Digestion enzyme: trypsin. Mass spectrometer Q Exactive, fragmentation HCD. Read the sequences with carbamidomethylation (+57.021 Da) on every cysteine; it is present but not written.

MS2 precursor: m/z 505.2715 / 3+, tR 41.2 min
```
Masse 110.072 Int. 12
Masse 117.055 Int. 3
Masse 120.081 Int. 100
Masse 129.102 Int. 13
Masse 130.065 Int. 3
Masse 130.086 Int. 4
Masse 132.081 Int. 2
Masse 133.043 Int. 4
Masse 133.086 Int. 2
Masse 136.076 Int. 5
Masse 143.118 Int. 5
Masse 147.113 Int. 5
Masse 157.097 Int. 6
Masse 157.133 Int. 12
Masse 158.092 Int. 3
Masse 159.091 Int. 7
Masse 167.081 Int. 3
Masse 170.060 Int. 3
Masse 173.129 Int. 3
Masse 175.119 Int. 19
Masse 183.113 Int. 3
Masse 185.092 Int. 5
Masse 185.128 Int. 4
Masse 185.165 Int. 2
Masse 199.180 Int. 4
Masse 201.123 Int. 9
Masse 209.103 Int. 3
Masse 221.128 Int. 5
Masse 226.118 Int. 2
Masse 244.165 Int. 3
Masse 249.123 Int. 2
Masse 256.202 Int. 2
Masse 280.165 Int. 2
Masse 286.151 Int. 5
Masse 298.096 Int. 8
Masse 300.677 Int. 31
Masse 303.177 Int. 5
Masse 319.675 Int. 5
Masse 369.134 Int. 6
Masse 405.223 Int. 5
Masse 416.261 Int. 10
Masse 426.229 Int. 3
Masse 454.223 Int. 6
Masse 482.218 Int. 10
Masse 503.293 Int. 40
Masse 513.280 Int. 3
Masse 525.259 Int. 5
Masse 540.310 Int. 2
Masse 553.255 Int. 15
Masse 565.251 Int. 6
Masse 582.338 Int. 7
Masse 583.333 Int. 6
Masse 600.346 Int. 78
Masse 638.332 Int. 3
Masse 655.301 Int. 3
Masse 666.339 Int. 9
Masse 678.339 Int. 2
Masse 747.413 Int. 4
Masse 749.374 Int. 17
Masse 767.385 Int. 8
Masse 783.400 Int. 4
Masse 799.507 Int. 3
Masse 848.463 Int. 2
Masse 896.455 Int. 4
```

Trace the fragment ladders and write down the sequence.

Precursor at m/z 505.2715 and 3+, hence neutral mass 1512.793 Da.

y-ion series, C-terminus onward, starting at 19.018 (water plus a proton):
y1 175.119: +156.101 = R
y2 303.177: +128.058 = Q
y3 416.261: +113.084 = L/I
y4 503.293: +87.032 = S
y5 600.346: +97.053 = P
y6 747.413: +147.067 = F
y7 848.463: +101.050 = T
Whole peptide (MH+) minus the last y ion: 665.34 = a gap, not read here

The b series goes from the N-terminus, and its starting value is a proton (1.007):
b2 185.128: +184.121 = perhaps A + L/I (order unknown)
b4 482.218: +297.090 = perhaps C(+57.02) + H (order unknown)
b5 553.255: +71.037 = A
b6 666.339: +113.084 = L/I
b7 767.385: +101.046 = T

Reading, N- to C-terminus: <gap 184.121><gap 297.090>ALTFPSLQR (unresolved stretches are given as masses). Leu and Ile weigh the same, so both are written L.

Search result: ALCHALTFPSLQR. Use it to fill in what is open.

184.121 Da is AL, whose residues add up to 184.121.
297.090 Da is C[Carbamidomethyl]H, whose residues add up to 297.090.
Peptide mass: 1512.787 Da (calculated).

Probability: 99%
Annotation:
120.081: F immonium
600.346: y5+
503.293: y4+
300.677: y5++
175.119: y1+
749.374: b7-H2O+
553.255: b5+
157.133: a2+
110.072: H immonium
416.261: y3+
482.218: b4+
201.123: internal-SL
666.339: b6+
298.096: internal-CH
767.385: b7+
582.338: y5-H2O+
369.134: internal-CHA
454.223: a4+
157.097: internal-PS-CO
303.177: y2+
286.151: y2-NH3+
185.092: internal-PS
525.259: a5+
221.128: internal-TF-CO
747.413: y6+
133.043: C(cam) immonium
185.128: b2+
209.103: internal-HA
173.129: internal-SL-CO
183.113: internal-SL-H2O
158.092: y1-NH3+
167.081: internal-PS-H2O
848.463: y7+
249.123: internal-TF